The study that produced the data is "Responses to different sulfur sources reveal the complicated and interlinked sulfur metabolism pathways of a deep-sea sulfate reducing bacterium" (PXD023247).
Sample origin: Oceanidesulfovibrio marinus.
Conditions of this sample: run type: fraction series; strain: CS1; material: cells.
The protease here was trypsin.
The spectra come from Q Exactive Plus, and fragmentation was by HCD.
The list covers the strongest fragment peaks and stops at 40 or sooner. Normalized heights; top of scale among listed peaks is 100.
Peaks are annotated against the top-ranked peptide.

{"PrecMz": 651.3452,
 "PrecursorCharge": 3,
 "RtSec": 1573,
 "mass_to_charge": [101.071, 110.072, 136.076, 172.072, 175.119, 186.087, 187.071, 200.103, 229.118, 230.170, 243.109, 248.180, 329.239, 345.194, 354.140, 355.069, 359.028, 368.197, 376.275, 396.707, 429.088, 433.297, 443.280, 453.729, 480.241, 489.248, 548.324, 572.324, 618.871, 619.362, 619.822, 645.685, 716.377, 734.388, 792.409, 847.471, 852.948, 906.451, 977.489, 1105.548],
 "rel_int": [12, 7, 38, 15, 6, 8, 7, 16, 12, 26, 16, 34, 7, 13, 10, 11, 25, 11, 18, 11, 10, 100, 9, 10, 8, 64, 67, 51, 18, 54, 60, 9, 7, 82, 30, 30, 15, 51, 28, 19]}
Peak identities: imm. Q = 101.071; imm. Y = 136.076; int GN = 172.072; int NA = 186.087; int DA = 187.071; int AQ = 200.103; int LD = 229.118; tag ion = 230.170; int GNA = 243.109; b1 = 329.239; y1 = 376.275; y2 = 433.297; b2 = 443.280; y3 = 548.324; b3 = 572.324; y4 = 619.362; y5-H2O = 716.377; y5 = 734.388; b5 = 792.409; y6 = 847.471; b6 = 906.451; b7 = 977.489; b8 = 1105.548
Sequence: [TMT6plex]-VNEYGNAQLDADGK[TMT6plex]
Confidence: 99%
Other candidates: -
Mods: a TMT 6/10/11-plex tag on the N-terminus and a TMT 6/10/11-plex tag on K14; Chemical formula: C78[13C]8H136N20[15N]2O29; Cleavages seen: 12 of 13; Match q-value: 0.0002; Order not fixed by the main ion series: Y4-G5